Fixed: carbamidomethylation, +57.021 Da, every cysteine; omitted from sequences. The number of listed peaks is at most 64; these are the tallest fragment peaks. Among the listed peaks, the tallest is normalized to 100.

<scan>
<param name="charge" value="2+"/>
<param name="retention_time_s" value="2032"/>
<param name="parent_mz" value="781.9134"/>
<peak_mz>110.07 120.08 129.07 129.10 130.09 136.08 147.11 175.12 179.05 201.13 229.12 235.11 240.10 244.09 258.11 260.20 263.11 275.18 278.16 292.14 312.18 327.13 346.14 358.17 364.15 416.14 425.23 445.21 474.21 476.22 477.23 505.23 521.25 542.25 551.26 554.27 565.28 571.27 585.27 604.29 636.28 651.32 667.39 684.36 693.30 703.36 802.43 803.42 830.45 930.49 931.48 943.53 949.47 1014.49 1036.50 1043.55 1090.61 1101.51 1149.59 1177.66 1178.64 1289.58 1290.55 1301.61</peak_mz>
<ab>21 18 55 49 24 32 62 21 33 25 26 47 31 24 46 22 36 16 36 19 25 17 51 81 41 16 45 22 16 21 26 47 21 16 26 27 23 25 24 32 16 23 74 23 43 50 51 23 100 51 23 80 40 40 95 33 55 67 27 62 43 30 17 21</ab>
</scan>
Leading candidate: GAEQSFLYGNHVLK
Estimated confidence: very high
Formula: C71H107N19O21
Monoisotopic mass: 1561.7889 Da
Precursor mass error: +14.9 ppm
Cleavages seen: 9 of 13
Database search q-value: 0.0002
Neutral mass: 1561.812 Da
Cleavage: one end was not made by the enzyme
Order taken from the database: G1-A2, G9-V12
Peak assignments:
y_7+ 830.45
y_8+ 943.53
y_6+ 667.39
y_10+ 1177.66
y_1+ 147.11
y_9+ 1090.61
b_2+ 129.07
y_1-H2O+ 129.10
b_3+ 258.11
imm. Y 136.08
b_3-H2O+ 240.10
y_1-NH3+ 130.09
y_2+ 260.20
imm. H 110.07
imm. F 120.08

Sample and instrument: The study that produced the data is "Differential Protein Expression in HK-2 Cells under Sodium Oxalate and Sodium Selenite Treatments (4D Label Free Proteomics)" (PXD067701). The sample analysed here came from Homo sapiens. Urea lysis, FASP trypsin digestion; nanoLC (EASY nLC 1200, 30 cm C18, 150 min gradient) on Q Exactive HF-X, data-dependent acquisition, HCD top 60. The sample: strain: HK-2; material: cells. Enzyme used for proteolysis: trypsin. Fragmented by HCD.